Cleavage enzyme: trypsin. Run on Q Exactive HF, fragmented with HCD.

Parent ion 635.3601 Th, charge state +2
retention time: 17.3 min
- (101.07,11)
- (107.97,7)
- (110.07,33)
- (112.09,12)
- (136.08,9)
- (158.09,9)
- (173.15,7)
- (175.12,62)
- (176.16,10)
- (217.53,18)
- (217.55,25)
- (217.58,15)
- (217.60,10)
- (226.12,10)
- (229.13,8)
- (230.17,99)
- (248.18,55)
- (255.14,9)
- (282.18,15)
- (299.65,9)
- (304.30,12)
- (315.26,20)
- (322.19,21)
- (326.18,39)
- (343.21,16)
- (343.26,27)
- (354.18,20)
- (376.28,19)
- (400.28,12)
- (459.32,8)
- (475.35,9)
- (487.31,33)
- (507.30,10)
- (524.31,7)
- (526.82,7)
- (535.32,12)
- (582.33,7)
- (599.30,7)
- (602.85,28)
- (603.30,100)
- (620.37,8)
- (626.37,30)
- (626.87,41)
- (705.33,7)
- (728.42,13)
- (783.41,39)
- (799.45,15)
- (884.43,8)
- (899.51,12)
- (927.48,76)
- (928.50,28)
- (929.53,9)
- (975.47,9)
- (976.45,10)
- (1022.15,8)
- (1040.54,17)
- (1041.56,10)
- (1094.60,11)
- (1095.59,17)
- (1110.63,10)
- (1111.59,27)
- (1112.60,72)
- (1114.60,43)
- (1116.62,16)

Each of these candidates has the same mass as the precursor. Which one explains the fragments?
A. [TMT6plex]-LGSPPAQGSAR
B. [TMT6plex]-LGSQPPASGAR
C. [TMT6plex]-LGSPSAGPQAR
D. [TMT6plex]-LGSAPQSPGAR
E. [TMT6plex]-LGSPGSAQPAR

Answer: E, [TMT6plex]-LGSPGSAQPAR. Matched b and y ion counts: 6 for A, 6 for B, 7 for C, 6 for D and 9 for E.

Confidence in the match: firm
Assigned peaks:
* 175.12 = y1
* 343.21 = y3
* 783.41 = y8
* 343.26 = b1
* 400.28 = b2
* 487.31 = b3
* 728.42 = b6
* 799.45 = b7
* 1095.59 = b10
* 158.09 = y1-NH3
* 229.13 = y2-NH3
* 326.18 = y3-NH3
* 315.26 = a1
* 459.32 = a3
* 101.07 = imm. Q
* 112.09 = imm. R-NH3
* 230.17 = intact tag